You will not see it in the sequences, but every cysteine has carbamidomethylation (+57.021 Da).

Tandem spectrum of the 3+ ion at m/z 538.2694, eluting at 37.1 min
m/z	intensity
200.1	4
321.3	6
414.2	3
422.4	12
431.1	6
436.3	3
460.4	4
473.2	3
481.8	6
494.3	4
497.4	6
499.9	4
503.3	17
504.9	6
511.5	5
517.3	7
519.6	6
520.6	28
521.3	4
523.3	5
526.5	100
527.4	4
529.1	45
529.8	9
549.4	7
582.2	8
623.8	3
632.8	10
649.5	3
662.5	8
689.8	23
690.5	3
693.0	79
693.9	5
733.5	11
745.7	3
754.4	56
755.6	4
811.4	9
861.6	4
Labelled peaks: [(693.0, "y7"), (733.5, "y13^2"), (549.4, "b4"), (582.2, "b10^2"), (632.8, "b11^2"), (422.4, "b11^3"), (689.8, "b12^2"), (754.4, "b13^2"), (503.3, "b13^3"), (693.9, "y7 13C")]
Potential peptides:
- FVK[+8.0142]R[+10.0083]EELGGETNES	firm, 99%
Modifications: a heavy SILAC label on K3 and a heavy SILAC label on R4 | Elemental formula: C55[13C]12H107N13[15N]6O26 | Share of listed intensity explained: 43% | Cleavages seen: 7 of 13 | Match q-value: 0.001 | Taxon: Staphylococcus aureus | Neutral mass: 1611.786 Da | Residues the ladder does not order: V2-R4, E5-L7, G8-E10

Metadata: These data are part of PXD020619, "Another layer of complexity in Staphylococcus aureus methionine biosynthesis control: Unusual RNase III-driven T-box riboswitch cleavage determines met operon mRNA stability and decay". Sample source (organism): Staphylococcus aureus subsp. aureus str. Newman. Enzymatic digestion was performed using trypsin. Fragmentation technique: CID. Fragment tolerance: 0.5 m/z.